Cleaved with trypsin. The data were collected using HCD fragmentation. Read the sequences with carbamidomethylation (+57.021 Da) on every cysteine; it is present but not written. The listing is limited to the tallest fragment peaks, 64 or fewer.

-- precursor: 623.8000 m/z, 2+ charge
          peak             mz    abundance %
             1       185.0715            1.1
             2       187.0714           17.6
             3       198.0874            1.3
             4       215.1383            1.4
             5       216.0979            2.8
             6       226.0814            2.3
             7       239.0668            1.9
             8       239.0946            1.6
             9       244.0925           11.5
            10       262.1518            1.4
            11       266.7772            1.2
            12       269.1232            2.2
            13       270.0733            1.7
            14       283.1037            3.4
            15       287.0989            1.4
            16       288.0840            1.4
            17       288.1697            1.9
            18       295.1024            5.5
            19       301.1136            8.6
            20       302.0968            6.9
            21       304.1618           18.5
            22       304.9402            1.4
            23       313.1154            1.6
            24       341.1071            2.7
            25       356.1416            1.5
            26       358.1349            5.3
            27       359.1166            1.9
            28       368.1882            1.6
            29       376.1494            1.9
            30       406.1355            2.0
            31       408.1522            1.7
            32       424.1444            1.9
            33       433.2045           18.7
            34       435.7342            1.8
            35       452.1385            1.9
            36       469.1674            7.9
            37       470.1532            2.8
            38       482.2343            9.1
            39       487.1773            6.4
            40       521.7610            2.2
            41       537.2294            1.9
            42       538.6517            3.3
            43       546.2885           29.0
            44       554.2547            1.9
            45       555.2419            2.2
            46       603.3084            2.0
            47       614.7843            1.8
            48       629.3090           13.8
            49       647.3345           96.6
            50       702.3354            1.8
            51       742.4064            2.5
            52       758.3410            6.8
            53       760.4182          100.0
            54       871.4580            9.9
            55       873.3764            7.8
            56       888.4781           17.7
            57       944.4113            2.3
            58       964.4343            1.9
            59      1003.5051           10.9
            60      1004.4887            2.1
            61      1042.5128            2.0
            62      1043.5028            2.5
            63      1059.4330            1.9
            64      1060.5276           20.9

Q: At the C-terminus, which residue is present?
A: Arginine (R)

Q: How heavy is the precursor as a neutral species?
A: First m/z − 1.00728, then × 2: 1245.585 Da.

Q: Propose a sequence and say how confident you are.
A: ADGN(+0.98)QLTLEER
Confidence in the match: 0.95

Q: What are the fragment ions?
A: 760.4182 y_6, 647.3345 y_5, 546.2885 y_4, 1060.5276 y_9, 433.2045 y_3, 304.1618 y_2, 888.4781 y_7, 187.0714 b_2, 244.0925 b_3, 1003.5051 y_8, 871.4580 y_7-17, 301.1136 internal-GN(+0.98)Q, 469.1674 b_5-18, 487.1773 b_5, 216.0979 a_3, 470.1532 b_5-17, 341.1071 b_4-18, 1043.5028 y_9-17, 742.4064 y_6-18, 226.0814 b_3-18, 521.7610 y_9-18^2, 1042.5128 y_9-18, 359.1166 b_4, 435.7342 y_7-18^2, 288.0840 internal-DGN(+0.98), 215.1383 internal-LT

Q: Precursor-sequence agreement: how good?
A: We calculate m/z 623.7991, so the error is +1.4 ppm.

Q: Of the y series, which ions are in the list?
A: y2, y3, y4, y5, y6, y7, y8 and y9.

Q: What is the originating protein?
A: CD109 antigen (CD109, Q6YHK3), residues 375 to 385.

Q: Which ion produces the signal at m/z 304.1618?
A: m/z 304.1618, ion y_2, the last 2 residues (ER), charge 1+.